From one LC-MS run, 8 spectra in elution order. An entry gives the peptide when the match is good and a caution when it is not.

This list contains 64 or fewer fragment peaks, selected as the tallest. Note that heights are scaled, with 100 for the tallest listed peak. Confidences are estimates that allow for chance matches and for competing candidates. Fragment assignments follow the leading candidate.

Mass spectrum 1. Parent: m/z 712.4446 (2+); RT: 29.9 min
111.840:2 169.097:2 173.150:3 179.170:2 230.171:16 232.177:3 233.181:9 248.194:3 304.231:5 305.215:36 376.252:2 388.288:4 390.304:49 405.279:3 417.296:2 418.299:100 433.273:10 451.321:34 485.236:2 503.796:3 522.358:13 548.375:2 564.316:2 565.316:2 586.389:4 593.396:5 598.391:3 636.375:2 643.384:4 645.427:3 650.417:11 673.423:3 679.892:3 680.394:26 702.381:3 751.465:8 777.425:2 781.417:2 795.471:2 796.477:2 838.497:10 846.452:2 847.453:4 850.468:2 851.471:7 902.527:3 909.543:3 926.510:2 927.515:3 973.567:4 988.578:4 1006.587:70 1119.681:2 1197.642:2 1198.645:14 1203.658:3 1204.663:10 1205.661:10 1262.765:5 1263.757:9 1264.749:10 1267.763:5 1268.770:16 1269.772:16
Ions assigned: 169.097 (int PA), 305.215 (whole tag), 390.304 (a1), 418.299 (b1), 451.321 (y1), 485.236 (int PASTGA), 503.796 (y8++), 522.358 (y2), 586.389 (b3), 593.396 (y3), 645.427 (a4), 650.417 (y4), 673.423 (b4), 751.465 (y5), 838.497 (y6), 902.527 (b7), 973.567 (b8), 988.578 (y8-H2O), 1006.587 (y8)
Call: [TMTpro]-IPASTGAAK[TMTpro]
ID confidence: secure

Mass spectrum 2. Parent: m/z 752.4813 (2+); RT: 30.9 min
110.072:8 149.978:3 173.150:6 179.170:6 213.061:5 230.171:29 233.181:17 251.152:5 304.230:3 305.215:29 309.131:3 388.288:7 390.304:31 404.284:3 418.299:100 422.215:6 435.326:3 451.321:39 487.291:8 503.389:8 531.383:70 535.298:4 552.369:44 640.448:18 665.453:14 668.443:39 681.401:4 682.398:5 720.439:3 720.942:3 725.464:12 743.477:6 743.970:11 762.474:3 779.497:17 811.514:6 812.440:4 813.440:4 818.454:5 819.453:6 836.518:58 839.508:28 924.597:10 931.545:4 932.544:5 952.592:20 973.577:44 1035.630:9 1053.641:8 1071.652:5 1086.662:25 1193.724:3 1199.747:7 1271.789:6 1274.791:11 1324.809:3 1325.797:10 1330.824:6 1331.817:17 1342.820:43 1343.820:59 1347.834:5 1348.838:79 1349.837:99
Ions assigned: 110.072 (imm H), 251.152 (int LH), 305.215 (whole tag), 309.131 (int HGN), 390.304 (a1), 418.299 (b1), 422.215 (int LHGN), 451.321 (y1), 487.291 (y6++), 503.389 (a2), 531.383 (b2), 552.369 (y2), 640.448 (a3), 665.453 (y3), 668.443 (b3), 725.464 (b4), 743.477 (p-H2O++), 743.970 (p-NH3++), 762.474 (y4-NH3), 779.497 (y4), 811.514 (a5), 836.518 (y5), 839.508 (b5), 924.597 (a6), 952.592 (b6), 973.577 (y6), 1035.630 (b7-H2O), 1053.641 (b7), 1086.662 (y7)
Call: [TMTpro]-LLHGNITK[TMTpro]
ID confidence: secure

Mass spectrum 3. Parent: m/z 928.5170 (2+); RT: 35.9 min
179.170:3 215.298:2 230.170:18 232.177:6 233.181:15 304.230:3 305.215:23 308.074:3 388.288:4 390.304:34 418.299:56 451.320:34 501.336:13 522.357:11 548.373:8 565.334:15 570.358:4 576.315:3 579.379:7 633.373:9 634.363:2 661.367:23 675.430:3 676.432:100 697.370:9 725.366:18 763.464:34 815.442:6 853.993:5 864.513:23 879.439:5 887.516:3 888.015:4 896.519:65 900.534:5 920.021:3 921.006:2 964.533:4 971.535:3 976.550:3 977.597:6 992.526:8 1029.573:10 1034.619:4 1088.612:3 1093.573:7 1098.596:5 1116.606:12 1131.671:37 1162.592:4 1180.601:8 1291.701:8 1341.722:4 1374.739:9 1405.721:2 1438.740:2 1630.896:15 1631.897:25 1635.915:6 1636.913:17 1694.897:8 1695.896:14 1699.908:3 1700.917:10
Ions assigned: 305.215 (whole tag), 308.074 (int M[Oxidation]C[Carbamidomethyl]), 390.304 (a1), 418.299 (b1), 451.320 (y1), 501.336 (b2-CH4SO), 522.357 (y2), 565.334 (b2), 579.379 (y3), 661.367 (b3-CH4SO), 676.432 (y4), 697.370 (a3), 725.366 (b3), 763.464 (y5), 815.442 (b5-CH4SO), 864.513 (y6), 879.439 (b5), 896.519 (p-CH4SO++), 964.533 (a6), 977.597 (y7), 992.526 (b6), 1029.573 (b7-CH4SO), 1034.619 (y8), 1093.573 (b7), 1116.606 (b8-CH4SO), 1131.671 (y9), 1162.592 (b8-H2O), 1180.601 (b8), 1291.701 (y10), 1341.722 (b11-CH4SO), 1374.739 (y11-CH4SO), 1405.721 (b11), 1438.740 (y11)
Call: [TMTpro]-IM[Oxidation]C[Carbamidomethyl]PGLTSPGAK[TMTpro]
ID confidence: secure

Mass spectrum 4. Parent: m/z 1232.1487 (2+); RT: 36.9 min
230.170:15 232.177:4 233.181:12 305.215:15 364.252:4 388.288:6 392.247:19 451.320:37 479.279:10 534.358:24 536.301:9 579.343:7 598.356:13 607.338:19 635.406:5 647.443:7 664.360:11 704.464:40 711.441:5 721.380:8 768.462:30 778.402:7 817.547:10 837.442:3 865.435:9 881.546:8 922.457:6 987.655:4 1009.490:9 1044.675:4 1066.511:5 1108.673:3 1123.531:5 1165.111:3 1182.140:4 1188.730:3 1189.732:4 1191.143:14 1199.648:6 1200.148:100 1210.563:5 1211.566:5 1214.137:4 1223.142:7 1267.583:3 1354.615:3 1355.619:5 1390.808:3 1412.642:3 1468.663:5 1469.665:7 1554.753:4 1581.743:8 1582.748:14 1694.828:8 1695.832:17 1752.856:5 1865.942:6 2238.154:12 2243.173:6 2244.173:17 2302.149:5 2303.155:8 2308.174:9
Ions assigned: 305.215 (whole tag), 364.252 (a1), 392.247 (b1), 451.320 (y1), 479.279 (b2), 534.358 (y2-CH4SO), 536.301 (b3), 579.343 (a4), 598.356 (y2), 607.338 (b4), 647.443 (y3-CH4SO), 664.360 (b5), 704.464 (y4-CH4SO), 711.441 (y3), 721.380 (b6), 768.462 (y4), 778.402 (b7), 817.547 (y5-CH4SO), 837.442 (a8), 865.435 (b8), 881.546 (y5), 922.457 (b9), 987.655 (y7-CH4SO), 1009.490 (b10), 1044.675 (y8-CH4SO), 1066.511 (b11), 1108.673 (y8), 1123.531 (b12), 1188.730 (y10-CH4SO), 1189.732 (y10-CH4SO 13C), 1199.648 (p-CH4SO++), 1200.148 (p-CH4SO++ 13C), 1210.563 (b13), 1211.566 (b13 13C), 1223.142 (p-NH3++), 1267.583 (b14), 1354.615 (b15), 1355.619 (b15 13C), 1468.663 (b17), 1469.665 (b17 13C), 1581.743 (b18), 1582.748 (b18 13C), 1694.828 (b19), 1695.832 (b19 13C)
Call: [TMTpro]-SSGAGGGSGSGGSGSGGLIGLM[Oxidation]K[TMTpro] picked at isotope +1
ID confidence: secure

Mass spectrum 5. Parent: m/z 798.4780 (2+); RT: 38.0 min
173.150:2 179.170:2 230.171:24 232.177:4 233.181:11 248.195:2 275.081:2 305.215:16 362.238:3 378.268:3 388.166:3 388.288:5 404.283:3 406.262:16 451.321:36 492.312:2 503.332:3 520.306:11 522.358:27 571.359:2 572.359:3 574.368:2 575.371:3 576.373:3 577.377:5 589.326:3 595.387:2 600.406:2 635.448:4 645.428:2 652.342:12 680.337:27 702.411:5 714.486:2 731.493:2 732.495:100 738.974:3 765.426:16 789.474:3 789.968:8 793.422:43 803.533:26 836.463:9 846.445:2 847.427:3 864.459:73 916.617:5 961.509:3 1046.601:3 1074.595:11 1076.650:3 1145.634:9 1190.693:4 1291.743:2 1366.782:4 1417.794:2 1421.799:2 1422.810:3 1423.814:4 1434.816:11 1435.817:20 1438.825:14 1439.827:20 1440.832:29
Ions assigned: 275.081 (int NC[Carbamidomethyl]), 305.215 (whole tag), 378.268 (a1), 388.166 (int NC[Carbamidomethyl]L), 406.262 (b1), 451.321 (y1), 492.312 (a2), 520.306 (b2), 522.358 (y2), 635.448 (y3), 652.342 (a3), 680.337 (b3), 714.486 (y4-H2O), 732.495 (y4), 765.426 (a4), 789.474 (p-H2O++), 789.968 (p-NH3++), 793.422 (b4), 803.533 (y5), 836.463 (a5), 846.445 (b5-H2O), 847.427 (b5-NH3), 864.459 (b5), 916.617 (y6), 961.509 (b6), 1046.601 (a7), 1074.595 (b7), 1076.650 (y7), 1145.634 (b8), 1190.693 (y8)
Call: [TMTpro]-TNC[Carbamidomethyl]LAPLAK[TMTpro]
ID confidence: secure

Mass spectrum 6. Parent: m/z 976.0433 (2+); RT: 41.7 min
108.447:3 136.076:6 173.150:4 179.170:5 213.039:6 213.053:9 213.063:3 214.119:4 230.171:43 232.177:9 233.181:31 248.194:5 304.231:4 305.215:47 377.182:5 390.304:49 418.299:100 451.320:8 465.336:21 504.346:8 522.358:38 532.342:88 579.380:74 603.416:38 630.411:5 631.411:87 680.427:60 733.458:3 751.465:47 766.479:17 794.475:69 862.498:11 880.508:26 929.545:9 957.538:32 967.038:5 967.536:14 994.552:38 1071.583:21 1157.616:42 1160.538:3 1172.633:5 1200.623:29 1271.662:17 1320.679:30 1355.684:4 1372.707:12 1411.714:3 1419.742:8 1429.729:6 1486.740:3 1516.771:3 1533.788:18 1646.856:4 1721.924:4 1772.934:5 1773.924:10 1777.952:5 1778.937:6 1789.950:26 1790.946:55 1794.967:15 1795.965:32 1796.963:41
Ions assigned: none
Call: unassigned

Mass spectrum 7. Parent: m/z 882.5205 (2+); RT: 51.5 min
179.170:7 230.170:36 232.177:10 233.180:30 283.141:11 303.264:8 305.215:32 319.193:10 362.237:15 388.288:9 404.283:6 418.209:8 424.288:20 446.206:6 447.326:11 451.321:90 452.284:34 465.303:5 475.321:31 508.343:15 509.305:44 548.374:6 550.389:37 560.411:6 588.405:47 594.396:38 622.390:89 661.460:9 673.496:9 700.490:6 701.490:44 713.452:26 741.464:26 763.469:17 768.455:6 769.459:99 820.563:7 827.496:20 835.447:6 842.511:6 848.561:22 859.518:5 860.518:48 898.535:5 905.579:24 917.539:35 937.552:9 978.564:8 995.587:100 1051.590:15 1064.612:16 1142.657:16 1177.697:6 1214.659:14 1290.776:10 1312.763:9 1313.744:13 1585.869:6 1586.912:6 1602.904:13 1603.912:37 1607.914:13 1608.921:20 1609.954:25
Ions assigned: 283.141 (int PAN), 305.215 (whole tag), 424.288 (a1), 446.206 (int PANY), 451.321 (y1), 452.284 (b1), 509.305 (b2), 550.389 (y2), 594.396 (a3), 622.390 (b3), 713.452 (y3), 741.464 (a4), 769.459 (b4), 827.496 (y4), 898.535 (y5), 937.552 (b6), 978.564 (y6-NH3), 995.587 (y6), 1051.590 (b7), 1142.657 (y7), 1214.659 (b8), 1312.763 (y9)
Call: [TMTpro]-FGLFPANYVK[TMTpro]
ID confidence: secure

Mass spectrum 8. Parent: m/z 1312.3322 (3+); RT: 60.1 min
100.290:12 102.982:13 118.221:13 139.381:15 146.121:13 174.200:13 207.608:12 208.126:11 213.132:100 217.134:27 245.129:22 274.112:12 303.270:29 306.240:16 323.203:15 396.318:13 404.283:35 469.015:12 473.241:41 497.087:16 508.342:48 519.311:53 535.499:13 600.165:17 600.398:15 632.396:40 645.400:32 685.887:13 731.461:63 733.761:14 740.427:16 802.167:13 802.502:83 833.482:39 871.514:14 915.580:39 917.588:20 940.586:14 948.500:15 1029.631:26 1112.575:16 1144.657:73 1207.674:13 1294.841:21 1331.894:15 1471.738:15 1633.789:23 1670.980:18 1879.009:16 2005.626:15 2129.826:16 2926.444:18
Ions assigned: 217.134 (int PF-CO), 245.129 (int PF), 323.203 (y3++), 404.283 (b1), 473.241 (int DPFI), 508.342 (y2), 519.311 (b2), 632.396 (b3), 645.400 (y3), 731.461 (b4), 802.502 (b5), 833.482 (y5), 915.580 (b6), 948.500 (y6), 1029.631 (b7), 1144.657 (b8)
Call: [TMTpro]-VDIVAINDPFIDLNYMVYM[Oxidation]FQYDSTHGK[TMTpro] picked at isotope +2
ID confidence: uncertain
Competing matches: [TMTpro]-VDIVAINDPFIDLNYM[Oxidation]VYMFQYDSTHGK[TMTpro] picked at isotope +2 (outside chance)
The doubt is over which residue is modified.

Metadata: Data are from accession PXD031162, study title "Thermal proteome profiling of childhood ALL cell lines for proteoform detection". Species: Homo sapiens. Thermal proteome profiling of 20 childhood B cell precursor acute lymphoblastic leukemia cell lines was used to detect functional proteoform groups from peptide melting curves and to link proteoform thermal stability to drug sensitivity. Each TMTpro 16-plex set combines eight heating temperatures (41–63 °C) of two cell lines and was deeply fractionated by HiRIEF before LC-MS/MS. The sample: material: cells; health: childhood B cell precursor acute lymphoblastic leukemia; extract: soluble protein after heat treatment; fraction: 57. Proteins were proteolysed with trypsin. Fragmentation was carried out by HCD, with Q Exactive HF as the instrument.